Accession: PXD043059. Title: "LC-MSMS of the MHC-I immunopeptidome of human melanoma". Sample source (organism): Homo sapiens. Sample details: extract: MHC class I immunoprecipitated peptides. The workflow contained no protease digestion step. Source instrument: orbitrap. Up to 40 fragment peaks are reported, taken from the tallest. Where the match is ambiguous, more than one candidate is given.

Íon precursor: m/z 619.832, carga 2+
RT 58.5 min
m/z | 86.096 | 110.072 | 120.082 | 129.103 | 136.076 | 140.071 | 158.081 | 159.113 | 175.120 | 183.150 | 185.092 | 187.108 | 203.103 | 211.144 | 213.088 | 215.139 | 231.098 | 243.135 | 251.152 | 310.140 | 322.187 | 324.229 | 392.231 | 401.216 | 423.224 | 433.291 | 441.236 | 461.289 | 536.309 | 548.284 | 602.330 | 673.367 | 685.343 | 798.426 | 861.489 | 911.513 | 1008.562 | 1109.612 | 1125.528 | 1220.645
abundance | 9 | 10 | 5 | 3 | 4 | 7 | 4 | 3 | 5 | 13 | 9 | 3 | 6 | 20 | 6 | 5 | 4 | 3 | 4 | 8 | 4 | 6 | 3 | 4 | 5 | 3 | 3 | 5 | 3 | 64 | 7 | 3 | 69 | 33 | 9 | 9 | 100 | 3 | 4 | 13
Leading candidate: ETPLLHPERF
Probability correct: 99%
PTMs: none
Elemental formula: C57H87N15O16
Explained intensity: 82%
Backbone bonds with an ion: 7 of 9
Protein match: 26S proteasome regulatory subunit 7 (PSMC2, P35998)
Species: Homo sapiens
Residues the ladder does not order: P7-E8, R9-F10
Ions assigned: 86.096 [L/I immonium] | 110.072 [H immonium] | 120.082 [F immonium] | 183.150 [internal PL-CO] | 203.103 [a2+] | 211.144 [internal PL] | 213.088 [b2-H2O+] | 231.098 [b2+] | 251.152 [internal LH] | 310.140 [b3-H2O+] | 322.187 [y2+] | 324.229 [internal PLL] | 423.224 [b4-H2O+] | 441.236 [b4+] | 461.289 [internal PLLH] | 536.309 [b5-H2O+] | 548.284 [y4+] | 673.367 [b6-H2O+] | 685.343 [y5+] | 798.426 [y6+] | 911.513 [y7+] | 1008.562 [y8+] | 1109.612 [y9+]